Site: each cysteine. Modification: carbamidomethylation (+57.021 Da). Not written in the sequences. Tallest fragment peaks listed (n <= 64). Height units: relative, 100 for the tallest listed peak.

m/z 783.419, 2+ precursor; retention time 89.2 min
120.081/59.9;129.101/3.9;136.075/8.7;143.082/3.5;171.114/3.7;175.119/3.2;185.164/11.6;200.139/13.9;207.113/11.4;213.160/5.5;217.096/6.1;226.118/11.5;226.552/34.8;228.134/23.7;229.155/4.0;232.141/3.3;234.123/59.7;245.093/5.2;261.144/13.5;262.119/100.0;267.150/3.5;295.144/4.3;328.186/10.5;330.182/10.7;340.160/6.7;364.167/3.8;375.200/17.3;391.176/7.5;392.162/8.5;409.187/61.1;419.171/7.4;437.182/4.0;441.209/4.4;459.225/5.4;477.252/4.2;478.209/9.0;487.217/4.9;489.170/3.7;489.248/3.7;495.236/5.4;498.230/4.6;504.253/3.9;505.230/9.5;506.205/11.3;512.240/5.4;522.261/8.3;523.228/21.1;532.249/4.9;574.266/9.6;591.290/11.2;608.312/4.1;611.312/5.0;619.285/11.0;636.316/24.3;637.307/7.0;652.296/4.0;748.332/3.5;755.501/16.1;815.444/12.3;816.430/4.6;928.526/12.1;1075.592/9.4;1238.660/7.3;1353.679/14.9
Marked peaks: 175.119 (y1); 232.141 (y2); 815.444 (y7); 928.526 (y8); 1075.592 (y9); 1238.660 (y10); 1353.679 (y11); 213.160 (b2); 328.186 (b3); 611.312 (y10-NH3^2); 185.164 (a2); 120.081 (Imm-F); 136.075 (Imm-Y)
Rank 1: IVDYFINENLLGR
Confidence: 0.99
Elemental formula: C72H112N18O21 | Calculated mass: 1564.8249 Da | Bonds covered: 7 of 12 | Species: Fervidobacterium changbaicum | Observed mass: 1564.823 Da

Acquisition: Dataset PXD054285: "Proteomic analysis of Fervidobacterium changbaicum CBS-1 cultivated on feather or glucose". Sample origin: Fervidobacterium changbaicum. Conditions of this sample: strain: CBS-1; genome: CP026721. Proteins were cut into peptides with trypsin. Spectrometer: Orbitrap Exploris 480.